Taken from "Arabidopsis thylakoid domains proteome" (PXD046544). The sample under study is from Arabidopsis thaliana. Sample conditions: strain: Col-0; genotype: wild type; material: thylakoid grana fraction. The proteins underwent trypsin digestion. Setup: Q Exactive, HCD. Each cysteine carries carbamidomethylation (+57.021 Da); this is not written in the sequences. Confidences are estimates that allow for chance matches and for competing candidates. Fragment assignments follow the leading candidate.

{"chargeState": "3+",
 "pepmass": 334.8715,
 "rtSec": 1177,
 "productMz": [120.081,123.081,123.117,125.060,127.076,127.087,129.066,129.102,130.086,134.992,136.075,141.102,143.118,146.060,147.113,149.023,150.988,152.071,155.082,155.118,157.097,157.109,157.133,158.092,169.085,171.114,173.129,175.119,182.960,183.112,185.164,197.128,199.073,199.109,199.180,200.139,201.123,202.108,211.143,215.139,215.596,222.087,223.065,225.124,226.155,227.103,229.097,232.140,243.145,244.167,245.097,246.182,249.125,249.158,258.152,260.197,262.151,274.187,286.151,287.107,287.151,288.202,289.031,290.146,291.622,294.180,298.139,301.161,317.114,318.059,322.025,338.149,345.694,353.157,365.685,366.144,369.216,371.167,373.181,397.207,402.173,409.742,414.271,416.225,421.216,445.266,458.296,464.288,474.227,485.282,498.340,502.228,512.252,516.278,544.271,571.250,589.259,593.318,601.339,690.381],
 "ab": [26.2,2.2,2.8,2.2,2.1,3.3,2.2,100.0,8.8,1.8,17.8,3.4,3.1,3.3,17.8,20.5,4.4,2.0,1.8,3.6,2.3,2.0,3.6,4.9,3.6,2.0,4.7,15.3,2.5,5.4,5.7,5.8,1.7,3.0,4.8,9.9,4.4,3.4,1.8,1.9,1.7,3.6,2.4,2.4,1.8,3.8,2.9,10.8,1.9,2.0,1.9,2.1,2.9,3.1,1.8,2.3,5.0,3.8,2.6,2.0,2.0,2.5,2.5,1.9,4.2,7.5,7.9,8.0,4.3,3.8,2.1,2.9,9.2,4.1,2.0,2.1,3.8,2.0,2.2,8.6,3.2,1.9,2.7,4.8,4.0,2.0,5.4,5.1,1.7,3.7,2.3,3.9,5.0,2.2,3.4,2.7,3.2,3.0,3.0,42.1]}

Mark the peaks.
y1 +K at 147.113; y2 +F at 294.180; y3^2 +V at 197.128; y4 +A at 464.288; y6 +PE at 690.381; y6^2 at 345.694; y7^2 +K at 409.742; y8^2 +A at 445.266; y1-H2O at 129.102; y1-NH3 at 130.086; a2 at 157.133; internal PEA at 298.139; internal PEAV at 397.207; imm(F) at 120.081

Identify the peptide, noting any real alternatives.
LAKPEAVFK
Confidence in the match: secure

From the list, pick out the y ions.
y1, y2, y3, y4, y6, y7 and y8.